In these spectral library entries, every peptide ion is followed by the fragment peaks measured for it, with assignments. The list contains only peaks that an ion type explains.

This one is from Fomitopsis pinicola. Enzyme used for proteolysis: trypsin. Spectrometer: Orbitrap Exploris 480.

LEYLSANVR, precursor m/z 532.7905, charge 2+
136.076 793 immonium Y
175.119 312 y_1
215.139 895 a_2
243.134 780 b_2
406.195 112 b_3
459.271 145 y_4
546.299 993 y_5
659.384 520 y_6
822.444 999 y_7
951.494 232 y_8
Assignment confidence: firm

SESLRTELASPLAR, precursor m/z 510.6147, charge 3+
175.119 387 y_1
189.087 428 a_2
217.082 290 b_2
228.650 203 y_4(2+)
439.267 151 y_4-NH3
456.292 412 y_4
543.328 354 y_5
613.860 138 y_11(2+)
614.365 337 y_6
657.382 999 y_12(2+)
803.393 278 b_7
916.482 148 b_8
Assignment confidence: firm

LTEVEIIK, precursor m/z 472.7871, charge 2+
129.102 751 y_1-H2O
147.113 546 y_1
187.145 989 a_2
215.141 316 b_2
260.197 415 y_2
358.161 443 int(EVE)
601.393 451 y_5
730.439 732 y_6
831.486 999 y_7
Assignment confidence: firm